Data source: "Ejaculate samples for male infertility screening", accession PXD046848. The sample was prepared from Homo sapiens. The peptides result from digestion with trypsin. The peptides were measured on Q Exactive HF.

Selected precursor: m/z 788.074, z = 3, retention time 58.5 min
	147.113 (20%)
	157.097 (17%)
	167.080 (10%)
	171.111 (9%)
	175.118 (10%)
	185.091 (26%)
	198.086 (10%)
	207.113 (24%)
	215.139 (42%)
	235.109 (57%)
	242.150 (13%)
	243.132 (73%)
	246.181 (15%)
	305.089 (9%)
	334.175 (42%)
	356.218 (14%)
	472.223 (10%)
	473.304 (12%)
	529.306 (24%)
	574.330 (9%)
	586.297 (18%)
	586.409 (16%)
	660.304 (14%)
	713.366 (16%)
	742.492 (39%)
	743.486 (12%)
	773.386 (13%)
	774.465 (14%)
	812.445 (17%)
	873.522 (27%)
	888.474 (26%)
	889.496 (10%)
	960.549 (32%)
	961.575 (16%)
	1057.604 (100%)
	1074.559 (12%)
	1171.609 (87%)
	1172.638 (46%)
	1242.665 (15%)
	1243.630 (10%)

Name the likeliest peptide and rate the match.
{"IELC(+57.02)SGLSEGGTTPSMGVLQVVK": "99%"}

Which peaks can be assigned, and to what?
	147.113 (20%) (y1)
	157.097 (17%) (internal-GV)
	167.080 (10%) (internal-PS-H2O)
	171.111 (9%) (internal-GL)
	175.118 (10%) (unknown)
	185.091 (26%) (internal-PS)
	198.086 (10%) (unknown)
	207.113 (24%) (unknown)
	215.139 (42%) (a2)
	235.109 (57%) (unknown)
	242.150 (13%) (internal-LQ)
	243.132 (73%) (b2)
	246.181 (15%) (y2)
	305.089 (9%) (internal-C(+57.02)SG)
	334.175 (42%) (unknown)
	356.218 (14%) (b3)
	472.223 (10%) (internal-PSMGV)
	473.304 (12%) (y4)
	529.306 (24%) (y10++)
	574.330 (9%) (unknown)
	586.297 (18%) (unknown)
	586.409 (16%) (unknown)
	660.304 (14%) (b6)
	713.366 (16%) (unknown)
	742.492 (39%) (unknown)
	743.486 (12%) (unknown)
	773.386 (13%) (b7)
	774.465 (14%) (unknown)
	812.445 (17%) (unknown)
	873.522 (27%) (y8)
	888.474 (26%) (unknown)
	889.496 (10%) (unknown)
	960.549 (32%) (y9)
	961.575 (16%) (unknown)
	1057.604 (100%) (y10)
	1074.559 (12%) (unknown)
	1171.609 (87%) (unknown)
	1172.638 (46%) (unknown)
	1242.665 (15%) (y12-NH3)
	1243.630 (10%) (unknown)

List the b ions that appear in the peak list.
b2, b3, b6 and b7.

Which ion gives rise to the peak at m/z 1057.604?
m/z 1057.604 is assigned as y10, that is, the last 10 residues (PSMGVLQVVK), charge 1+.

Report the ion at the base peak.
m/z 1057.604 represents y10, namely the last 10 residues (PSMGVLQVVK), charge 1+.